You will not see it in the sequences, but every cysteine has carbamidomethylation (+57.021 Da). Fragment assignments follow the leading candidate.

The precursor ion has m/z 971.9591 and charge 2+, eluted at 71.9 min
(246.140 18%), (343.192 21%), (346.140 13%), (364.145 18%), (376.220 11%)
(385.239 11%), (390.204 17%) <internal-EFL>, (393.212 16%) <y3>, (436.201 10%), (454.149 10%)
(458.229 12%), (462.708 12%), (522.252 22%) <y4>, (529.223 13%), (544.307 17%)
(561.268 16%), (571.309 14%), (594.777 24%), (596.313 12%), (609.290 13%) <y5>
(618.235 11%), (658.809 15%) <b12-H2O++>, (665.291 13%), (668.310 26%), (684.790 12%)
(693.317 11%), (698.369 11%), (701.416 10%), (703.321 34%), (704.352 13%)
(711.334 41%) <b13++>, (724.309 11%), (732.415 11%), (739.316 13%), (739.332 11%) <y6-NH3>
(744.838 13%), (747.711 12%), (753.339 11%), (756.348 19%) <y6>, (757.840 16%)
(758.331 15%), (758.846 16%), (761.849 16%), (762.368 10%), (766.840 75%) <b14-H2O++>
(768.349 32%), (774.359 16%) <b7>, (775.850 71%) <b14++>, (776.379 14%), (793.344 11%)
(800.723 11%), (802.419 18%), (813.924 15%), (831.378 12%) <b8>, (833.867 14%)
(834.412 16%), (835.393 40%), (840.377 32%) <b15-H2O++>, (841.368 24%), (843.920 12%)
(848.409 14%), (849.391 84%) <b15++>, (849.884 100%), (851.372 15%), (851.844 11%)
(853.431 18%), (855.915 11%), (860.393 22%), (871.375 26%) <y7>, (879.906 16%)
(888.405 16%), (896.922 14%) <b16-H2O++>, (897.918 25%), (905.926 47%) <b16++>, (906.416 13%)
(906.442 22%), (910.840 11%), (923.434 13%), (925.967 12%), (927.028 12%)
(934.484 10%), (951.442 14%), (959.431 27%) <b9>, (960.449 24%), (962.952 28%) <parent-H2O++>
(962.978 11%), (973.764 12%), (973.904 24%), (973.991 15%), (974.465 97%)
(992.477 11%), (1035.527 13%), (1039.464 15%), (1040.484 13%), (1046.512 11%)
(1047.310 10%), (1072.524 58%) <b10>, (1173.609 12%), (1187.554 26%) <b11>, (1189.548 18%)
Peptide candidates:
1. KLDTNSDGQLDFSEFLN, confident, 99%
Elemental formula: C84H127N21O32 | Precursor error: +4.1 ppm | Explained intensity: 33% | Backbone bonds with an ion: 10 of 16 | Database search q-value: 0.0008 | Protein match: Protein S100-A11 (S100A11, P31949) | Protein positions: 66-82 | Neutral mass: 1941.904 Da | Peptide ends: one end was not made by the enzyme

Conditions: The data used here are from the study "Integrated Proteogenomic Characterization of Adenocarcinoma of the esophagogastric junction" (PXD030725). The sample material stems from Homo sapiens. Sample conditions: material: esophagogastric junction tissue. Proteins were digested with trypsin. The instrument in this experiment was autoflex.